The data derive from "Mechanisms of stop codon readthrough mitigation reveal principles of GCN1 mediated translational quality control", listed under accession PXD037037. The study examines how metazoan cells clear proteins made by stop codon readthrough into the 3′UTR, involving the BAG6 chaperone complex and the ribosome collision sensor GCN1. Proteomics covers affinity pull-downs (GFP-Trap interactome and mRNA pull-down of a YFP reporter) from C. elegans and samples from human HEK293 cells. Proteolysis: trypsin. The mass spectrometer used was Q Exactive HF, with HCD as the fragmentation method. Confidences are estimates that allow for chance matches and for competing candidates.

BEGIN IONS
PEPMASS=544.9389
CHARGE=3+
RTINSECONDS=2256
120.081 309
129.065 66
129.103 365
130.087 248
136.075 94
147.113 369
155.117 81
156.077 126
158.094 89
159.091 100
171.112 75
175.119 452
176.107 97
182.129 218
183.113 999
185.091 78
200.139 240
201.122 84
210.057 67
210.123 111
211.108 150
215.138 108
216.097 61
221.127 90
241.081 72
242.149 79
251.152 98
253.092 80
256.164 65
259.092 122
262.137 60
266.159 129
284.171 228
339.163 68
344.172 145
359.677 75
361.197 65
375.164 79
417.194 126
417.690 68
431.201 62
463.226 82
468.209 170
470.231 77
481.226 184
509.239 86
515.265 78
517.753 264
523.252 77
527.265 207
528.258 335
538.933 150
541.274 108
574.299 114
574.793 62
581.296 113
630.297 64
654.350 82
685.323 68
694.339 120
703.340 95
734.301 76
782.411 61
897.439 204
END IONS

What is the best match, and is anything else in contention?
1. QVEELHDQIEQHK [very high, 99%]

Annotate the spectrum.
- 147.113: y1
- 129.103: y1-H2O
- 517.753: y8++
- 130.087: y1-NH3
- 200.139: a2
- 284.171: y2
- 897.439: y7
- 481.226: b8-H2O++
- 468.209: b4-H2O
- 538.933: precursor-H2O+++
- 211.108: b2-NH3
- 266.159: y2-H2O
- 417.194: b7-H2O++
- 694.339: y11-H2O++
- 574.299: y9++
- 581.296: b5-H2O
- 210.123: b2-H2O
- 541.274: y4
- 703.340: y11++
- 509.239: y8-NH3++
- 654.350: y5
- 359.677: b6-H2O++
- 339.163: b3-H2O
- 417.690: b7-NH3++
- 630.297: y10-NH3++
- 782.411: y6
- 262.137: y4-H2O++

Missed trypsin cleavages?
Count: 0.

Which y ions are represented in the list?
y1, y2, y4, y5, y6, y7, y8, y9 and y11.